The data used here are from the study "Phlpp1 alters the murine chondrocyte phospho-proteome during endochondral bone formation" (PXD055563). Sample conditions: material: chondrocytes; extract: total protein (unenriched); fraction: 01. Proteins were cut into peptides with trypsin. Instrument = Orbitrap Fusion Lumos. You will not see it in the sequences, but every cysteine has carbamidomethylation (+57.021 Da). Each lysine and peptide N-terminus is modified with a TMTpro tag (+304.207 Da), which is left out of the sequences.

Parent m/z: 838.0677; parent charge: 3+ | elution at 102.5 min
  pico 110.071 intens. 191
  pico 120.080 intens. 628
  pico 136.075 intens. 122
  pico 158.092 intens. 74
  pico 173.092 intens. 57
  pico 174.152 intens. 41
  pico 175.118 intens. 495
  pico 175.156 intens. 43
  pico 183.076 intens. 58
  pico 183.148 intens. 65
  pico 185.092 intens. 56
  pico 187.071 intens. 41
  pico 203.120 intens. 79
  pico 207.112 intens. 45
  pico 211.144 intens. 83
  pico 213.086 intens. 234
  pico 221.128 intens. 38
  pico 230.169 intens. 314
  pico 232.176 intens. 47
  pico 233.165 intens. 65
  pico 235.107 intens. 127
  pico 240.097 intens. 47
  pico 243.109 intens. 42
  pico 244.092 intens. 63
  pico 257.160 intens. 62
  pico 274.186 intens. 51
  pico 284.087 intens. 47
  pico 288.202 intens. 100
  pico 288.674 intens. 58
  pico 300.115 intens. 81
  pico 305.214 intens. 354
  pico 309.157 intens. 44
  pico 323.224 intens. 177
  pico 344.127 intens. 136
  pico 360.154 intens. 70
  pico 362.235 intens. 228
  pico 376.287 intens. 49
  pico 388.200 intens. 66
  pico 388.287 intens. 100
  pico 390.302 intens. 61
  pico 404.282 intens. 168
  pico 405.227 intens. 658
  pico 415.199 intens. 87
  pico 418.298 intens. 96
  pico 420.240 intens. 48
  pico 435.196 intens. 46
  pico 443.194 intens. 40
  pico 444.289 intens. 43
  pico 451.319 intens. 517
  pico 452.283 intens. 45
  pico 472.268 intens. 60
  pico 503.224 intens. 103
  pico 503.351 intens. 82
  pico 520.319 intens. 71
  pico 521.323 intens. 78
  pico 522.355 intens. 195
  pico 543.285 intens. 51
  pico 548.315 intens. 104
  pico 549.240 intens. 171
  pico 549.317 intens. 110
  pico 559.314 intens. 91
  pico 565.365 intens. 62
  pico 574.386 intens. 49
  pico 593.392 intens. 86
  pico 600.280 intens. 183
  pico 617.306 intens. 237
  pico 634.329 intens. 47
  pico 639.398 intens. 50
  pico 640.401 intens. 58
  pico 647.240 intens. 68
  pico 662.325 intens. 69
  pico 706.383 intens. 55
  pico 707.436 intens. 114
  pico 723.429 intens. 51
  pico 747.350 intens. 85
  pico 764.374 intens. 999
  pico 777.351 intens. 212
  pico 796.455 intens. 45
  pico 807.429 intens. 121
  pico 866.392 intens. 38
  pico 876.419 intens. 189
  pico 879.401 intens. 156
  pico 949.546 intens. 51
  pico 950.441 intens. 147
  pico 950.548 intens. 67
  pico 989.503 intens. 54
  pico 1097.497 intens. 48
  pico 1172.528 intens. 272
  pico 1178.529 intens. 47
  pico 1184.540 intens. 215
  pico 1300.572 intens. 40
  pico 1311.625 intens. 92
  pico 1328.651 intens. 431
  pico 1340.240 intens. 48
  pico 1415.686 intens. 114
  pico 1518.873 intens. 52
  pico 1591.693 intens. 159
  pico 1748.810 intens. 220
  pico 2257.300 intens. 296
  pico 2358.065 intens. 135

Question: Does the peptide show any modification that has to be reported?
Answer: Modifications to report: none.

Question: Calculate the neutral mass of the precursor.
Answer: Evaluating 3 × (m/z − 1.00728) gives 2511.181 Da.

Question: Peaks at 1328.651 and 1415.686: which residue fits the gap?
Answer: The residue mass of serine (S) is 87.032, which matches the gap of 87.035.

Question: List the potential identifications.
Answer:
* RDFTFNQDSFADFPDMVR - 0.99

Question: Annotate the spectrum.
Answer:
| m/z | ion |
|---|---|
| 175.118 | y1 |
| 274.186 | y2 |
| 405.227 | y3 |
| 617.306 | y5 |
| 309.157 | y5^2 |
| 764.374 | y6 |
| 879.401 | y7 |
| 950.441 | y8 |
| 1097.497 | y9 |
| 1184.540 | y10 |
| 288.674 | b2^2 |
| 543.285 | b6^2 |
| 1328.651 | b8 |
| 1415.686 | b9 |
| 1748.810 | b12 |
| 158.092 | y1-NH3 |
| 257.160 | y2-NH3 |
| 388.200 | y3-NH3 |
| 503.224 | y4-NH3 |
| 600.280 | y5-NH3 |
| 747.350 | y6-NH3 |
| 559.314 | b2-NH3 |
| 706.383 | b3-NH3 |
| 807.429 | b4-NH3 |
| 1311.625 | b8-NH3 |
| 866.392 | b12-NH3^2 |
| 185.092 | PD-CO internal |
| 187.071 | AD internal |
| 207.112 | SF-CO internal |
| 213.086 | PD internal |
| 235.107 | SF internal |
| 243.109 | NQ internal |
| 244.092 | QD internal |
| 344.127 | PDM internal |
| 360.154 | DFP internal |
| 443.194 | PDMV internal |
| 120.080 | imm(F) |
| 305.214 | intact tag |